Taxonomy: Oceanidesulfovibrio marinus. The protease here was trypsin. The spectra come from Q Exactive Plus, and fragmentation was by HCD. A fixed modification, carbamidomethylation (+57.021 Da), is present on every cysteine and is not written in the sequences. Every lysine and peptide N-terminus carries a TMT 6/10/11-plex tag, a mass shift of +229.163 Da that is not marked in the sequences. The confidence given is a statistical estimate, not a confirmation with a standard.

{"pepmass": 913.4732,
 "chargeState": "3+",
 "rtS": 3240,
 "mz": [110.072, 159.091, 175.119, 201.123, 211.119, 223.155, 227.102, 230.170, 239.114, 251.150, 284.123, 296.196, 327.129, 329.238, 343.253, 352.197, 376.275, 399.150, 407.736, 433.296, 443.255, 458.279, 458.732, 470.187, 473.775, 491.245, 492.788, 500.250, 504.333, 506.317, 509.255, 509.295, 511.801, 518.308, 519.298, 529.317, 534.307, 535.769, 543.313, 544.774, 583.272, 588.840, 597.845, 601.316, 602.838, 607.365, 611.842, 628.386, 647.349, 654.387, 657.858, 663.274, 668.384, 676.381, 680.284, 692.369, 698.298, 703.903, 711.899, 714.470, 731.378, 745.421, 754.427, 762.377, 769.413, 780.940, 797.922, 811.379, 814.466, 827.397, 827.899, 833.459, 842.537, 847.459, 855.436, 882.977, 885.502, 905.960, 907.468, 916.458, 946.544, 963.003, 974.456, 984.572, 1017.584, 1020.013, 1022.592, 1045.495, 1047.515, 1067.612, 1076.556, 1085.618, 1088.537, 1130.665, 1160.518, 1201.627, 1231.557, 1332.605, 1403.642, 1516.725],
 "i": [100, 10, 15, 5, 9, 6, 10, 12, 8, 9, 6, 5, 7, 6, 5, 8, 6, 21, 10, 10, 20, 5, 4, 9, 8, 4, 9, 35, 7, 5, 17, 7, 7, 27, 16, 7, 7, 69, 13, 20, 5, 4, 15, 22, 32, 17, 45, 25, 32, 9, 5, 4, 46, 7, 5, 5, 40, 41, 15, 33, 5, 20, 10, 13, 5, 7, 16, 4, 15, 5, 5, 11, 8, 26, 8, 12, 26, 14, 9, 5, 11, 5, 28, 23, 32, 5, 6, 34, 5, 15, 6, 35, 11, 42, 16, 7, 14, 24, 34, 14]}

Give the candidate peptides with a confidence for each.
VEAVWAVTHLATADAPDDEPFVR
Match confidence: high

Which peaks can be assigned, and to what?
* 175.119 = y1
* 518.308 = y4
* 647.349 = y5
* 762.377 = y6
* 974.456 = y8
* 1045.495 = y9
* 1160.518 = y10
* 1231.557 = y11
* 1332.605 = y12
* 1403.642 = y13
* 1516.725 = y14
* 827.397 = y15++
* 329.238 = b1
* 458.279 = b2
* 529.317 = b3
* 628.386 = b4
* 814.466 = b5
* 885.502 = b6
* 984.572 = b7
* 1085.618 = b8
* 611.842 = b9++
* 668.384 = b10++
* 703.903 = b11++
* 754.427 = b12++
* 847.459 = b14++
* 882.977 = b15++
* 1067.612 = b8-H2O
* 602.838 = b9-H2O++
* 745.421 = b12-H2O++
* 780.940 = b13-H2O++
* 907.468 = p-H2O+++
* 201.123 = int(VT)
* 211.119 = int(TH-CO)
* 223.155 = int(HL-CO)
* 227.102 = int(EP)
* 239.114 = int(TH)
* 251.150 = int(HL)
* 284.123 = int(DAP)
* 352.197 = int(THL)
* 399.150 = int(DAPD)
* 110.072 = H immonium
* 159.091 = W immonium
* 230.170 = cleaved tag
* 827.899 = y15++ isotope

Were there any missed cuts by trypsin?
None present.

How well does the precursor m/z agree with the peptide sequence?
Using the theoretical m/z of 913.4711, one obtains an error of +2.3 ppm.